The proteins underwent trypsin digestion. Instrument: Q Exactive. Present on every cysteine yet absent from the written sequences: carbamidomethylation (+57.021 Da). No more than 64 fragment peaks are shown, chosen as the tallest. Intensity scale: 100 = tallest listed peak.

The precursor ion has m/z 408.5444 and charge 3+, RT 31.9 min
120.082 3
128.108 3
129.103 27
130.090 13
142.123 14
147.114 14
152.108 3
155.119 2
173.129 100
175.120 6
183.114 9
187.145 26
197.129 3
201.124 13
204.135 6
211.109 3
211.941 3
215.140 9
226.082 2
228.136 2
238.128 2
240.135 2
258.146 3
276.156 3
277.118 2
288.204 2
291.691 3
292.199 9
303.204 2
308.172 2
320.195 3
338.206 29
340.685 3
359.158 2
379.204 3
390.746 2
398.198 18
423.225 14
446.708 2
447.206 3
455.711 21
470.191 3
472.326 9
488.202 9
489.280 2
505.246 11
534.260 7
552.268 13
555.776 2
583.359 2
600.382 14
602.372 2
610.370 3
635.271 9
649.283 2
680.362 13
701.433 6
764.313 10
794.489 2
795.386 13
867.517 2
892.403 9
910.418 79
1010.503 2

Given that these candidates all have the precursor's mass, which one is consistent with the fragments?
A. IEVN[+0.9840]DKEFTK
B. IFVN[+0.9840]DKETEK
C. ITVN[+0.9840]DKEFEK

C, ITVN[+0.9840]DKEFEK. Matched ions (b and y): 2 for A, 3 for B and 13 for C.

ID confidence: 99%
Fragment matches:
147.114	y1
276.156	y2
423.225	y3
552.268	y4
680.362	y5
340.685	y5++
795.386	y6
398.198	y6++
910.418	y7
455.711	y7++
505.246	y8++
555.776	y9++
215.140	b2
129.103	y1-H2O
258.146	y2-H2O
534.260	y4-H2O
892.403	y7-H2O
446.708	y7-H2O++
197.129	b2-H2O
187.145	a2
173.129	internal-TV-CO
183.114	internal-TV-H2O
201.124	internal-TV
277.118	internal-EF
359.158	internal-N[+0.9840]DK
488.202	internal-N[+0.9840]DKE
120.082	imm. F